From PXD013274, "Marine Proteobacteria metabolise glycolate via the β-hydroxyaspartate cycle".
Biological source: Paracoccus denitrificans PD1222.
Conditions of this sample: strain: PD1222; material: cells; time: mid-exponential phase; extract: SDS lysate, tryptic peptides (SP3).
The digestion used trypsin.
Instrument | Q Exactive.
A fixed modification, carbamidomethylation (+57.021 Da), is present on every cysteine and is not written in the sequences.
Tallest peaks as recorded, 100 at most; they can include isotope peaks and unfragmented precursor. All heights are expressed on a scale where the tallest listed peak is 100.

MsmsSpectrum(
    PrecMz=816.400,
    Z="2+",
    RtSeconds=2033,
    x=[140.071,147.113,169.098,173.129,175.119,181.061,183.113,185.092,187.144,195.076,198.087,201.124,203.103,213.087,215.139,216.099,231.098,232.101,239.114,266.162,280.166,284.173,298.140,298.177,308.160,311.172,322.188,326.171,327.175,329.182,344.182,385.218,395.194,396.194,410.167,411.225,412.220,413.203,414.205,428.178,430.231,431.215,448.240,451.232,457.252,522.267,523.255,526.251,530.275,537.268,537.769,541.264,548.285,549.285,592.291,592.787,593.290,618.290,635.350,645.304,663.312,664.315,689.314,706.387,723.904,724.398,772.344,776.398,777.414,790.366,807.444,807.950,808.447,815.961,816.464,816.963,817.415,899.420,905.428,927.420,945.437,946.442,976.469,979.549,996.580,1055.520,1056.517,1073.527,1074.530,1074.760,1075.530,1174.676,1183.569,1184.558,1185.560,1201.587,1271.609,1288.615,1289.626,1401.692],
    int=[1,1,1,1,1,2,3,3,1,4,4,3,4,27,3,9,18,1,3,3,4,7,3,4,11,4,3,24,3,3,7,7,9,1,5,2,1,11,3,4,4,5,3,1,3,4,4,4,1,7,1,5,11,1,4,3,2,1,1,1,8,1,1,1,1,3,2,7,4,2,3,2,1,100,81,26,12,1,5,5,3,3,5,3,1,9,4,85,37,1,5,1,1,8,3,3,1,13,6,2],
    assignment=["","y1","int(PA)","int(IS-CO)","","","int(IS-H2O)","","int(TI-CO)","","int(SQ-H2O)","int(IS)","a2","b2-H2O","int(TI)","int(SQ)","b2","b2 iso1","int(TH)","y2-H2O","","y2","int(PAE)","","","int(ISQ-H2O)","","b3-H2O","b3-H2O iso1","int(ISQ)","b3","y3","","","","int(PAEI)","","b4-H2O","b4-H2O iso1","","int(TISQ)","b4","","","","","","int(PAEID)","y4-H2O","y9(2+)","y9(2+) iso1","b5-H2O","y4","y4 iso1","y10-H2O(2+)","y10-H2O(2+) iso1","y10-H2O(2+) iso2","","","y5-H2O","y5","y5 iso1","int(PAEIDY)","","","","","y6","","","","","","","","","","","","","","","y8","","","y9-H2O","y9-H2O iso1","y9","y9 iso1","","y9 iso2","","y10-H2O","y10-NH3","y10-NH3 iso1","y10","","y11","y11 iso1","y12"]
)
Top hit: ETISQPAEIDYTHK (0.99)
Chemical formula: C71H110N18O26
Monoisotopic mass: 1630.7839 Da
Intensity explained: 55%
Cleavages seen: 11 of 13
Measured neutral mass: 1630.785 Da